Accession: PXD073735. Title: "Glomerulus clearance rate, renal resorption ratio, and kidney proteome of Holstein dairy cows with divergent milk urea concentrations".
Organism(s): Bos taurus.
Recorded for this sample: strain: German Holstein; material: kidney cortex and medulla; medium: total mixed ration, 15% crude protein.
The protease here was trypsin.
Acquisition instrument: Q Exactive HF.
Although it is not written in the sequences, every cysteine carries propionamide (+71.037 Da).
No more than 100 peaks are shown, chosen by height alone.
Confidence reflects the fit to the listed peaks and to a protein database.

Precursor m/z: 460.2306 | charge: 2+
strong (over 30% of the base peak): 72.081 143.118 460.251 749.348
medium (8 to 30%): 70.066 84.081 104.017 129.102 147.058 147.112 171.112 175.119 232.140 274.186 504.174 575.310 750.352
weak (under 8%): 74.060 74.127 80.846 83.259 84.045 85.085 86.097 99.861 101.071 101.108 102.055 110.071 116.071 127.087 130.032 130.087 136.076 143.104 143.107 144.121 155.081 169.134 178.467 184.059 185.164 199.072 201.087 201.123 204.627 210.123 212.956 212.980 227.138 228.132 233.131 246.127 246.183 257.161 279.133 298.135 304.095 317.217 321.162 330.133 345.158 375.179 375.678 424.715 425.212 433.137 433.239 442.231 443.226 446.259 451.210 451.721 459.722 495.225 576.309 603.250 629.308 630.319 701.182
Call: AVCEEAVK (high, 99%)
Mods: only the fixed ones | Formula: C38H66N10O14S | Stretches of unproven order: none
Fragment annotation: 72.081: imm. V, 84.045: imm. E-H2O, 84.081: imm. K-NH3, 85.085: imm. K-NH3 iso1, 101.108: imm. K, 102.055: imm. E, 129.102: y1-H2O, 130.087: y1-NH3, 143.118: a2, 144.121: a2 iso1, 147.112: y1, 171.112: b2, 201.087: int. EA, 246.183: y2, 304.095: int. CE, 317.217: y3, 345.158: b3, 375.179: y6++, 375.678: y6++ iso1, 424.715: y7++, 425.212: y7++ iso1, 433.137: int. CEE, 446.259: y4, 451.721: parent-NH3++, 504.174: int. CEEA, 603.250: b5, 749.348: y6, 750.352: y6 iso1